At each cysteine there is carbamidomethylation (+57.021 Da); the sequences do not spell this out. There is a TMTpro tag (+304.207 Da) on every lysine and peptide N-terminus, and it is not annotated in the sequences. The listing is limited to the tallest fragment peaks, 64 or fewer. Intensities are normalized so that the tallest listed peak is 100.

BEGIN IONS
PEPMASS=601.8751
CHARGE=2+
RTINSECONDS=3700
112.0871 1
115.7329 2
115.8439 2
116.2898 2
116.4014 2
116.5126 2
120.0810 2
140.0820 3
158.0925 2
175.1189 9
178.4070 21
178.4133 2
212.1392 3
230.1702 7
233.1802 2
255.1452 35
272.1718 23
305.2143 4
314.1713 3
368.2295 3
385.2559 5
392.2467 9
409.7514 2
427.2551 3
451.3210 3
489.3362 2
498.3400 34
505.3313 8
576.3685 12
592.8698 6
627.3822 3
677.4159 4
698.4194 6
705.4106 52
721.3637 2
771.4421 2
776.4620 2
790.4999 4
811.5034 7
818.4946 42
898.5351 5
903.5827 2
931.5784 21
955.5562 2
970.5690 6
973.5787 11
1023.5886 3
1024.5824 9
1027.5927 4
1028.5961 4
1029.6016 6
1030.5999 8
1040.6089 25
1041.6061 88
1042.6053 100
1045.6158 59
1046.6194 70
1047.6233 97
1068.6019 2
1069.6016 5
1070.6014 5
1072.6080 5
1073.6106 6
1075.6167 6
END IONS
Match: SLAELLPR
Reliability: confident
Share of listed intensity explained: 34%
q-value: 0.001
Protein match: Probable inactive tRNA-specific adenosine deaminase-like protein 3 (ADAT3, Q96EY9)
Organism: Homo sapiens
Fragment matches:
y1: 175.1189
y2: 272.1718
y3: 385.2559
y4: 498.3400
y5: 627.3822
y6: 698.4194
y7: 811.5034
b1: 392.2467
b2: 505.3313
b3: 576.3685
b4: 705.4106
b5: 818.4946
b6: 931.5784
y1-17: 158.0925
y2-17: 255.1452
y3-17: 368.2295
a4: 677.4159
a5: 790.4999
a6: 903.5827
precursor-18^2: 592.8698
internal LAE: 314.1713
internal LAEL: 427.2551
Imm-R-17: 112.0871
cleaved tag: 305.2143

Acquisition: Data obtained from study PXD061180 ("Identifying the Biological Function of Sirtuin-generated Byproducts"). The sample analysed here came from Homo sapiens. The sample: strain: HCT116; material: cell lysate; extract: soluble fraction after 48-58 °C heat gradient; multiplexed treatments: water control, O-acetyl-ADP-ribose, ADP-ribose, nicotinamide, NAD, AMP (1 mM each). Digestion of the proteins employed trypsin. Fragmentation was carried out by HCD, with Orbitrap Fusion Lumos as the instrument.